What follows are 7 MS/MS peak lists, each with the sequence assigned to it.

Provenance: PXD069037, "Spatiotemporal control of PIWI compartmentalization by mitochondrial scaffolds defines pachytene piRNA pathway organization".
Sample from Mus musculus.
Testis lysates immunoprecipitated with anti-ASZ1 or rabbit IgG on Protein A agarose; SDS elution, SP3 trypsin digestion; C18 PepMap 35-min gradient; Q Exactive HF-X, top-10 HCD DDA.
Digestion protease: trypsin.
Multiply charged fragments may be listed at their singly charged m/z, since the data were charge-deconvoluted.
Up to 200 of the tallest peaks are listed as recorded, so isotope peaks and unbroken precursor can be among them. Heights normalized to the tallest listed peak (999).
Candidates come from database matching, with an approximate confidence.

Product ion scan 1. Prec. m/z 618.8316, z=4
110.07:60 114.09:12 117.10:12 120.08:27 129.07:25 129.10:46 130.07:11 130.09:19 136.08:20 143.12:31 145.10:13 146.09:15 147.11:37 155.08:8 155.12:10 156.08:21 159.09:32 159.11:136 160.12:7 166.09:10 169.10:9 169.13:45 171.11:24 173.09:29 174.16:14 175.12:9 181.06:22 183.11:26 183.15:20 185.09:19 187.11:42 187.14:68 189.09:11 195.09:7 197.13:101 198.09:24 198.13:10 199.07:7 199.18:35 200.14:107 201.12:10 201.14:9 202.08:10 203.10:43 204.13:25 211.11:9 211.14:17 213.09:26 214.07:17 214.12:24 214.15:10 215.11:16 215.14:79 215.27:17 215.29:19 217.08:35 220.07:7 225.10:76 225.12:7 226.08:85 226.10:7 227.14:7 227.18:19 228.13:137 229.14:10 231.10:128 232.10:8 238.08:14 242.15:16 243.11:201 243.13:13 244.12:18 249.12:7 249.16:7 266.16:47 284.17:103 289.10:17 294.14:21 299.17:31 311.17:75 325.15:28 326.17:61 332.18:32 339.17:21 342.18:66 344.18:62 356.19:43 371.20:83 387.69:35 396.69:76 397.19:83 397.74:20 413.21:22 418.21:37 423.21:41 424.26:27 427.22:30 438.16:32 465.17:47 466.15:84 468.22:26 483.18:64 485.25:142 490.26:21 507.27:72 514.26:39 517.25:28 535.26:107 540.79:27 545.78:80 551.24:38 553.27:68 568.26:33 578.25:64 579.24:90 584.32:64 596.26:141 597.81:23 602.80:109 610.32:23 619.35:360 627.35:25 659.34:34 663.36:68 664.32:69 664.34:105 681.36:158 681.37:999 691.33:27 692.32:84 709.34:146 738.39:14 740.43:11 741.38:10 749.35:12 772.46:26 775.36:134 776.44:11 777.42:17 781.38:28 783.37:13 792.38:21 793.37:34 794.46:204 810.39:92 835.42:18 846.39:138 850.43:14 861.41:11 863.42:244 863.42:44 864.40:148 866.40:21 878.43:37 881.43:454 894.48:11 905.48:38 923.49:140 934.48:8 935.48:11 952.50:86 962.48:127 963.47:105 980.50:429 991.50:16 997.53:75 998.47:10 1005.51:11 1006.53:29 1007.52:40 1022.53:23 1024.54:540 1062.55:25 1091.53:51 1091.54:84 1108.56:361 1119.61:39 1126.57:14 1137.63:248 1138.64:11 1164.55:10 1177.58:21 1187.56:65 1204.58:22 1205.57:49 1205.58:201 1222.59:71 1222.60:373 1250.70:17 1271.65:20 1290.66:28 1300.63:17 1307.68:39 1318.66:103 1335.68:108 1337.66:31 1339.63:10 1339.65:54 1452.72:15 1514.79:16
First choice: QC[+57.0215]GHLITAVQNIITELPVNSHK [0.99]
Modified residues: carbamidomethylation on C2
Source protein: Ankyrin repeat, SAM and basic leucine zipper domain-containing protein 1 (Asz1, Q8VD46)
Marked peaks: 147.11 -> y1, 284.17 -> y2, 371.20 -> y3, 485.25 -> y4, 584.32 -> y5, 681.37 -> y6, 794.46 -> y7, 923.49 -> y8, 1024.54 -> y9, 1137.63 -> y10, 1250.70 -> y11, 289.10 -> b2, 483.18 -> b4, 596.26 -> b5, 709.34 -> b6, 810.39 -> b7, 881.43 -> b8, 980.50 -> b9, 1108.56 -> b10, 1222.60 -> b11, 1335.68 -> b12, 129.10 -> y1-H2O, 130.09 -> y1-NH3, 266.16 -> y2-H2O, 468.22 -> y4-NH3, 663.36 -> y6-H2O, 664.34 -> y6-NH3, 776.44 -> y7-H2O, 777.42 -> y7-NH3, 905.48 -> y8-H2O, 1006.53 -> y9-H2O, 1007.52 -> y9-NH3, 1119.61 -> y10-H2O, 738.39 -> y13-NH3(2+), 465.17 -> b4-H2O, 466.15 -> b4-NH3, 578.25 -> b5-H2O, 579.24 -> b5-NH3, 691.33 -> b6-H2O, 692.32 -> b6-NH3, 792.38 -> b7-H2O, 793.37 -> b7-NH3, 396.69 -> b7-H2O(2+), 863.42 -> b8-H2O, 864.40 -> b8-NH3, 962.48 -> b9-H2O, 963.47 -> b9-NH3, 1091.53 -> b10-NH3, 545.78 -> b10-H2O(2+), 1204.58 -> b11-H2O, 1205.57 -> b11-NH3, 602.80 -> b11-H2O(2+), 1318.66 -> b12-NH3, 659.34 -> b12-H2O(2+), 568.26 -> a5, 952.50 -> a9, 1307.68 -> a12, 143.12 -> int AV-CO, 145.10 -> int TA-CO, 155.08 -> int TA-H2O, 169.13 -> int PV-CO, 171.11 -> int AV, 173.09 -> int TA, 183.15 -> int LP-CO, 187.14 -> int IT-CO, 195.09 -> int GH, 197.13 -> int PV, 199.18 -> int LI-CO, 200.14 -> int VQ-CO, 202.08 -> int NS, 203.10 -> int TE-CO, 211.14 -> int LP, 213.09 -> int TE-H2O, 215.11 -> int QN-CO, 215.14 -> int IT, 225.10 -> int SH, 225.12 -> int EL-H2O, 227.18 -> int LI, 228.13 -> int VQ, 231.10 -> int TE, 243.11 -> int QN, 243.13 -> int EL, 299.17 -> int AVQ, 311.17 -> int PVN, 326.17 -> int ITE-H2O, 342.18 -> int VQN, 344.18 -> int ITE, 356.19 -> int QNI, 413.21 -> int AVQN, 535.26 -> int PVNSH, 110.07 -> imm H, 198.13 -> int PV iso1, 201.14 -> int VQ-CO iso1, 226.10 -> int SH iso1, 229.14 -> int VQ iso1, 232.10 -> int TE iso1, 244.12 -> int QN iso1, 1138.64 -> y10 iso1

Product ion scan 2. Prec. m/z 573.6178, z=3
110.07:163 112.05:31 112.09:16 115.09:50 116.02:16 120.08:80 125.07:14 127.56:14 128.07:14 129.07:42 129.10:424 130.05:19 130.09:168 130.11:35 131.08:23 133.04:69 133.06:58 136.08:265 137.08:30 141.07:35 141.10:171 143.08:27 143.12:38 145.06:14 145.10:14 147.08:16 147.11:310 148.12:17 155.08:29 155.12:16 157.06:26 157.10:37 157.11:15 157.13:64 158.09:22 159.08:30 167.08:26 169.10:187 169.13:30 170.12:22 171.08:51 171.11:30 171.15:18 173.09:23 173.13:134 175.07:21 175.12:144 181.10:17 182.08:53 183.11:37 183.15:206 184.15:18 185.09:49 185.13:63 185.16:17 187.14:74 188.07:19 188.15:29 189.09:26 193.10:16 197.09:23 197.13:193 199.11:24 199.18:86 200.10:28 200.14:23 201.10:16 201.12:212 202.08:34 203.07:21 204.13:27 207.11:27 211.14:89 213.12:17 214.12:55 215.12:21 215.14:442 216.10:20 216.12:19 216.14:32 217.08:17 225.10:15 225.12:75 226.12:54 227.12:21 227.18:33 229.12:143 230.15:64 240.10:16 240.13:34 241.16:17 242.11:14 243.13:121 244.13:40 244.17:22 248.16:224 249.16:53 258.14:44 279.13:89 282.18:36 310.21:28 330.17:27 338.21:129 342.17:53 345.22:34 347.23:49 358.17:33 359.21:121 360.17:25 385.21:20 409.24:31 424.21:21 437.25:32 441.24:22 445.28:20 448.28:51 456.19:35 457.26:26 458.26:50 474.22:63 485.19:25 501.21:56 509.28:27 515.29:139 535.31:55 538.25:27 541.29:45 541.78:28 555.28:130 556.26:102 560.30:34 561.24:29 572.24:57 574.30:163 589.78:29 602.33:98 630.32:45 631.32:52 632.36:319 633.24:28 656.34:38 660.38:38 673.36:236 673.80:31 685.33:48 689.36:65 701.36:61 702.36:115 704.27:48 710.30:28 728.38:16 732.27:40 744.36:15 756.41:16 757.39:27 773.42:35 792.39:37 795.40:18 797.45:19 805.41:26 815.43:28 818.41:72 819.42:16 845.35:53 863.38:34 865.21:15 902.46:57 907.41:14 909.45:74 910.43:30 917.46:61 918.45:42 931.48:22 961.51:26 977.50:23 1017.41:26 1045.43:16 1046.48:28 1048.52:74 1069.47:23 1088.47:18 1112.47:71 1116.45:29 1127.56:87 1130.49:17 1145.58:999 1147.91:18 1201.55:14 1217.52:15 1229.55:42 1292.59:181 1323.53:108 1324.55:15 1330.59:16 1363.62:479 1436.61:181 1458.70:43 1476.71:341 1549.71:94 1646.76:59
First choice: ELLANRDDC[+57.0215]PSTVTK [0.99]
Modified residues: carbamidomethylation on C9
Source protein: Resistin-like gamma (Retnlg, Q8K426)
Marked peaks: 147.11 -> y1, 248.16 -> y2, 347.23 -> y3, 448.28 -> y4, 535.31 -> y5, 632.36 -> y6, 792.39 -> y7, 907.41 -> y8, 589.78 -> y10(2+), 1292.59 -> y11, 1363.62 -> y12, 1476.71 -> y13, 795.40 -> y14(2+), 243.13 -> b2, 129.10 -> y1-H2O, 130.09 -> y1-NH3, 230.15 -> y2-H2O, 673.80 -> y12-NH3(2+), 1458.70 -> y13-H2O, 225.12 -> b2-H2O, 338.21 -> b3-H2O, 409.24 -> b4-H2O, 909.45 -> b8-H2O, 910.43 -> b8-NH3, 1069.47 -> b9-H2O, 215.14 -> a2, 385.21 -> int PSTV, 501.21 -> int NRDD, 112.09 -> imm R-NH3, 133.04 -> imm C(cam), 130.11 -> y1-H2O iso1, 148.12 -> y1 iso1, 216.14 -> a2 iso1, 249.16 -> y2 iso1

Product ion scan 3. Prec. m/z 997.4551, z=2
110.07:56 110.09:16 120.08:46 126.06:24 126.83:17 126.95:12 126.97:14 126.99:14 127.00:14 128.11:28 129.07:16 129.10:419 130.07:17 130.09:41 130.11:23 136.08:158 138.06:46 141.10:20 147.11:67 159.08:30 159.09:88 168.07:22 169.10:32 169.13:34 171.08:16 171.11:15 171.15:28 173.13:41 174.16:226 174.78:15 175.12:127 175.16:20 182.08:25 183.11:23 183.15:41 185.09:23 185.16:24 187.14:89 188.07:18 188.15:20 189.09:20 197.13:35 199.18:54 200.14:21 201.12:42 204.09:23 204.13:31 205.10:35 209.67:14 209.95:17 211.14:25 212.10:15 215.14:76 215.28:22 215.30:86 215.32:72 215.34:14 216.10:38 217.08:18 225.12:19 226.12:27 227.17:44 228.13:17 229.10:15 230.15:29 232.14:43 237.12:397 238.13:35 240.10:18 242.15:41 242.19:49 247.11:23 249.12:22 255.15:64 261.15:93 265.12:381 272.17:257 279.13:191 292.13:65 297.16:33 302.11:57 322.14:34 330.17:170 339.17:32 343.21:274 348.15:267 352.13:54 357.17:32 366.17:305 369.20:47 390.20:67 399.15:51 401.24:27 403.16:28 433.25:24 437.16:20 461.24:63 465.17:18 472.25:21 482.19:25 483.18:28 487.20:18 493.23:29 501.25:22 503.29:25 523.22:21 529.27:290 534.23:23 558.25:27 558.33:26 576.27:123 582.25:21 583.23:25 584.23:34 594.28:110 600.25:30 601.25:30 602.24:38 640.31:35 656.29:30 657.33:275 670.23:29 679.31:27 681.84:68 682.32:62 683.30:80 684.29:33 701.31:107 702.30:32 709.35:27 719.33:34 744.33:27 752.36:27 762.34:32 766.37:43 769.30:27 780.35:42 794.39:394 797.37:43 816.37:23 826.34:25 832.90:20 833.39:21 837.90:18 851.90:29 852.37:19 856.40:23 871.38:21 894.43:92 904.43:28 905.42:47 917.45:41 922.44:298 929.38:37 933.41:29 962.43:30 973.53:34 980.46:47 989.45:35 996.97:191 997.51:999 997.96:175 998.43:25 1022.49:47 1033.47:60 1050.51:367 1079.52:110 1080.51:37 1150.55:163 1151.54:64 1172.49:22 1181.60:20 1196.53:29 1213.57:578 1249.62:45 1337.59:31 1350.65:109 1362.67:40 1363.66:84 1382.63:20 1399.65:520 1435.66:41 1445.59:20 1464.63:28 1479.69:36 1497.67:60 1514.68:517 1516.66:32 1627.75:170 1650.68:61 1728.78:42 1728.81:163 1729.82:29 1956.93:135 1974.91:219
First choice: MGYYETVAGGAGAGPGWHGR [0.90]
Modified residues: none
Source protein: 5-oxoprolinase (Oplah, Q8K010)
Marked peaks: 175.12 -> y1, 232.14 -> y2, 369.20 -> y3, 709.35 -> y6, 766.37 -> y7, 894.43 -> y9, 1022.49 -> y11, 1079.52 -> y12, 1150.55 -> y13, 1249.62 -> y14, 1350.65 -> y15, 1479.69 -> y16, 352.13 -> b3, 826.34 -> b7-H2O, 110.07 -> imm H, 136.08 -> imm Y, 159.09 -> imm W

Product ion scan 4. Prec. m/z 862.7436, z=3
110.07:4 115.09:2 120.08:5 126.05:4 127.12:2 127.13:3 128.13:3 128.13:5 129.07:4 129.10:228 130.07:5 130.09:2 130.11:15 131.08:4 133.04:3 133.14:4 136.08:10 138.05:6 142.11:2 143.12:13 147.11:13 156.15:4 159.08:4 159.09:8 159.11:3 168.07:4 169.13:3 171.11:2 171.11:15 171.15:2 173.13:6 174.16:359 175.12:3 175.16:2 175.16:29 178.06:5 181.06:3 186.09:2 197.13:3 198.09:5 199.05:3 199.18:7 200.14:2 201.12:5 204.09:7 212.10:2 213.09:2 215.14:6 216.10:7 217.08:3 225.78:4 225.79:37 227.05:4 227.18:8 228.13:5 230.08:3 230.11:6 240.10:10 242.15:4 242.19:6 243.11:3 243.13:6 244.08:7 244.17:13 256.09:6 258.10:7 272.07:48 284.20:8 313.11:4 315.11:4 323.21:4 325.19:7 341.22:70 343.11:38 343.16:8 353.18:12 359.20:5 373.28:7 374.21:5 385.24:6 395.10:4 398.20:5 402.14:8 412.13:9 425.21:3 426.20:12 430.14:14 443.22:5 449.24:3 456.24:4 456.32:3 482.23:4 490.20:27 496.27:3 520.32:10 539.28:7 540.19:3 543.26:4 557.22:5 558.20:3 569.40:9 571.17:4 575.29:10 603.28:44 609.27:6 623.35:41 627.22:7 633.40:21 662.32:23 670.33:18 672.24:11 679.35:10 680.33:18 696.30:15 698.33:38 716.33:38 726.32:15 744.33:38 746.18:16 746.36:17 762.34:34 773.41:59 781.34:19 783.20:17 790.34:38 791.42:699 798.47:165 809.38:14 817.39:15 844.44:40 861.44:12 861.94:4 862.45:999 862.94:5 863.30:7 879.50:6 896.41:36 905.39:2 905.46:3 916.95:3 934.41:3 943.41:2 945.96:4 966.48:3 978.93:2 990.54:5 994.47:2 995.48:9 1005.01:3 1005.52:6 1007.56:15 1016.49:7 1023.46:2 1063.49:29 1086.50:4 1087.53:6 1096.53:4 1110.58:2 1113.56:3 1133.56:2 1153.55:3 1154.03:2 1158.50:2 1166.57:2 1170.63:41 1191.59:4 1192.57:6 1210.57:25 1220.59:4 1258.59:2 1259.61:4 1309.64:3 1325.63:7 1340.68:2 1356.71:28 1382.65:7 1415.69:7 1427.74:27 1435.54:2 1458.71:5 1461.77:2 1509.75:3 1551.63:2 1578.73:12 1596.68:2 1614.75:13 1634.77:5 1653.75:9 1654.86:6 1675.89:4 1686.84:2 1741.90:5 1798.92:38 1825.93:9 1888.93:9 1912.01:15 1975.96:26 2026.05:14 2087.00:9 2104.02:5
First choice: SVSAFGYSYMHWYQQKPGQPPK [0.90]
Modified residues: none
Source protein: Ig kappa chain V-III region PC 7940 (P01672)
Marked peaks: 147.11 -> y1, 244.17 -> y2, 341.22 -> y3, 171.11 -> y3(2+), 623.35 -> y6, 879.50 -> y8, 1007.56 -> y9, 1170.63 -> y10, 1356.71 -> y11, 790.34 -> b13(2+), 129.10 -> y1-H2O, 130.09 -> y1-NH3, 323.21 -> y3-H2O, 990.54 -> y9-NH3, 159.11 -> a2, 110.07 -> imm H, 120.08 -> imm F, 136.08 -> imm Y, 159.09 -> imm W, 130.11 -> y1-H2O iso1

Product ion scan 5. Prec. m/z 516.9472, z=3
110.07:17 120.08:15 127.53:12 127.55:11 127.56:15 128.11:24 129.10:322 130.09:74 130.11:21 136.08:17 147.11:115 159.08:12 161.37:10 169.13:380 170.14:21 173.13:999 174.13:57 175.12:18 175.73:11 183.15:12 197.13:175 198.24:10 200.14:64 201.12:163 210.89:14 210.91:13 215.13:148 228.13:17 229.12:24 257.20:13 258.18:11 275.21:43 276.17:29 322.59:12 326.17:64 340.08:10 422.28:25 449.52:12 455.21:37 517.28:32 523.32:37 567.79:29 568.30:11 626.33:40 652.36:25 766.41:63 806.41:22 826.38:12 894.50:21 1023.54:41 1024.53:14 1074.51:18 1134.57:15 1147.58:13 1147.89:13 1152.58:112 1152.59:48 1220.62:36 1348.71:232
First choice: SLPVEEKNETFKK [0.99]
Modified residues: none
Source protein: Ankyrin repeat, SAM and basic leucine zipper domain-containing protein 1 (Asz1, Q8VD46)
Marked peaks: 147.11 -> y1, 275.21 -> y2, 422.28 -> y3, 523.32 -> y4, 652.36 -> y5, 766.41 -> y6, 894.50 -> y7, 1023.54 -> y8, 1152.59 -> y9, 626.33 -> y10(2+), 1348.71 -> y11, 201.12 -> b2, 129.10 -> y1-H2O, 130.09 -> y1-NH3, 257.20 -> y2-H2O, 258.18 -> y2-NH3, 1134.57 -> y9-H2O, 567.79 -> y9-H2O(2+), 173.13 -> a2, 169.13 -> int PV-CO, 197.13 -> int PV, 229.12 -> int VE, 276.17 -> int FK, 326.17 -> int PVE, 455.21 -> int PVEE, 120.08 -> imm F, 130.11 -> y1-H2O iso1, 170.14 -> int PV-CO iso1, 174.13 -> a2 iso1

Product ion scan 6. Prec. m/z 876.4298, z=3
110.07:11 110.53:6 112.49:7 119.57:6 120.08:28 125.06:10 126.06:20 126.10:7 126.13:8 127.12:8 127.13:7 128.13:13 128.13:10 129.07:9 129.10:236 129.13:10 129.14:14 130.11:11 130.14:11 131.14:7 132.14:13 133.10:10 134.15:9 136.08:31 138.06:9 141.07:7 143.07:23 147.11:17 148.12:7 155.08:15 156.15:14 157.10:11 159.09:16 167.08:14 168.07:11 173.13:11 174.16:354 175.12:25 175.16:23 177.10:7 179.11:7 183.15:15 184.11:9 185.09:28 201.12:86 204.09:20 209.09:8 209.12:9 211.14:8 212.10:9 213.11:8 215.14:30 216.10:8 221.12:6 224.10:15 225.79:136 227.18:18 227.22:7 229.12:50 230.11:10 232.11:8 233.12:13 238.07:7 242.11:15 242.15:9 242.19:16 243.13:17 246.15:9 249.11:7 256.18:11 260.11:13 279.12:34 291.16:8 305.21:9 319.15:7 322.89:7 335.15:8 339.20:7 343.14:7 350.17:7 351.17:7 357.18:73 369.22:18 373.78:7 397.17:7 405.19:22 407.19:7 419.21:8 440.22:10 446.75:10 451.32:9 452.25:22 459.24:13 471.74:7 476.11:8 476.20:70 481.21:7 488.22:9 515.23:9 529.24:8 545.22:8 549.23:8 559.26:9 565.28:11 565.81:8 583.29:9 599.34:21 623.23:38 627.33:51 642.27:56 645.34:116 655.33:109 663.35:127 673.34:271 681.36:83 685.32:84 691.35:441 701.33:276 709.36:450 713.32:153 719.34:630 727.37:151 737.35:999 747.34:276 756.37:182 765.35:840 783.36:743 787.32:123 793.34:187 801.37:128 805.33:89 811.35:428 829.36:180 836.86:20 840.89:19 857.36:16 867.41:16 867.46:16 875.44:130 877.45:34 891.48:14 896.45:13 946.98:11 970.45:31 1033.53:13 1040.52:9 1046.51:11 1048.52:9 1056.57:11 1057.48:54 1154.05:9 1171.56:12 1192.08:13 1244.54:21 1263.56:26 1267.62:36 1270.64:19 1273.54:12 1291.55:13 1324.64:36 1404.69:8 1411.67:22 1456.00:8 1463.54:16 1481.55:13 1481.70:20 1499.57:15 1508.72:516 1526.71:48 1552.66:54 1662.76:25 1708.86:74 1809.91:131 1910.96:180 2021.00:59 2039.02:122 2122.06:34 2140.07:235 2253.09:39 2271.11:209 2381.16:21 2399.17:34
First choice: DIQMTQTTSSLSASLGDRVTISC[+57.0215]R [0.90]
Modified residues: carbamidomethylation on C23
Marked peaks: 175.12 -> y1, 335.15 -> y2, 891.48 -> y7, 1708.86 -> y16, 1809.91 -> y17, 1910.96 -> y18, 2039.02 -> y19, 2140.07 -> y20, 2271.11 -> y21, 2399.17 -> y22, 229.12 -> b2, 357.18 -> b3, 488.22 -> b4, 1046.51 -> y9-NH3, 1404.69 -> y13-NH3, 896.45 -> y17-H2O(2+), 946.98 -> y18-H2O(2+), 2021.00 -> y19-H2O, 2122.06 -> y20-H2O, 2253.09 -> y21-H2O, 2381.16 -> y22-H2O, 201.12 -> a2

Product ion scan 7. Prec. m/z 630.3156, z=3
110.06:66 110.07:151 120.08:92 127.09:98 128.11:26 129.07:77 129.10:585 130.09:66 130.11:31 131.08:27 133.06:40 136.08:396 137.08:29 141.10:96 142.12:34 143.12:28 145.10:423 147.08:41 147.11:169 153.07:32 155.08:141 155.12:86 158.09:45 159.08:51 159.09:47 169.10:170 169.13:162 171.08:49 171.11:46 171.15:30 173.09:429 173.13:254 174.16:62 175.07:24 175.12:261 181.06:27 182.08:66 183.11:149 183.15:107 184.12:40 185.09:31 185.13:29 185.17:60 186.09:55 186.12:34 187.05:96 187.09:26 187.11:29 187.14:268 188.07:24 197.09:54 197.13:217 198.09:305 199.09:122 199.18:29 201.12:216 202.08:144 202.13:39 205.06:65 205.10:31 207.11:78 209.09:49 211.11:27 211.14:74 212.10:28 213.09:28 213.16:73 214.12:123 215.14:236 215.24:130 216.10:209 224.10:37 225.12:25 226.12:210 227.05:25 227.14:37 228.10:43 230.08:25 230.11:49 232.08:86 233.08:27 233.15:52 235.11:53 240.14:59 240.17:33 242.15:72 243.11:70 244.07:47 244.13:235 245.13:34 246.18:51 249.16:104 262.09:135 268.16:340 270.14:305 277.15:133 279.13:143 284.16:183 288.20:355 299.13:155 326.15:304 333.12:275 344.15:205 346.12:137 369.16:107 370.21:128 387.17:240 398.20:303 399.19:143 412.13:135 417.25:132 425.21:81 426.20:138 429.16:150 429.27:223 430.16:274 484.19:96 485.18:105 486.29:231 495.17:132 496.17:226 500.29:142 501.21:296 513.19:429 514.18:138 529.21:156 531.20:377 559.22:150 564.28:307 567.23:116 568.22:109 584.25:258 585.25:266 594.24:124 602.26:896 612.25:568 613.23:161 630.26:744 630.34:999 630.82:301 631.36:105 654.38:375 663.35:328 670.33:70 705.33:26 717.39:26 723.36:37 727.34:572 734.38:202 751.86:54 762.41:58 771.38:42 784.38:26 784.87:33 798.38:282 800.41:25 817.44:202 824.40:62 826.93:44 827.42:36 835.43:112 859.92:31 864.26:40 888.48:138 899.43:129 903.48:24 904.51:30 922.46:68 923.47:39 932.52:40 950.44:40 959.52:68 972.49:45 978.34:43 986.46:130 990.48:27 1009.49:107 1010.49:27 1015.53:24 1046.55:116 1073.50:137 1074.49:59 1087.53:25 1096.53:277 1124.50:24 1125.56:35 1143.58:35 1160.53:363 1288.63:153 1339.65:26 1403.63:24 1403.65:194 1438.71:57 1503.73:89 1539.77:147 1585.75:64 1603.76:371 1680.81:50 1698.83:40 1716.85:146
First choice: ATLTVDKSSSTAYM[+15.9949]ELR [0.95]
Modified residues: oxidation on M14
Marked peaks: 175.12 -> y1, 288.20 -> y2, 417.25 -> y3, 564.28 -> y4, 727.34 -> y5, 798.38 -> y6, 899.43 -> y7, 986.46 -> y8, 1073.50 -> y9, 1160.53 -> y10, 1288.63 -> y11, 1403.65 -> y12, 751.86 -> y13(2+), 1603.76 -> y14, 1716.85 -> y15, 173.09 -> b2, 486.29 -> b5, 903.48 -> b9, 158.09 -> y1-NH3, 500.29 -> y4-CH4SO, 663.35 -> y5-CH4SO, 734.38 -> y6-CH4SO, 835.43 -> y7-CH4SO, 922.46 -> y8-CH4SO, 1009.49 -> y9-CH4SO, 1096.53 -> y10-CH4SO, 1339.65 -> y12-CH4SO, 1438.71 -> y13-CH4SO, 1539.77 -> y14-CH4SO, 1585.75 -> y14-H2O, 1698.83 -> y15-H2O, 155.08 -> b2-H2O, 268.16 -> b3-H2O, 145.10 -> a2, 136.08 -> imm Y, 137.08 -> imm Y iso1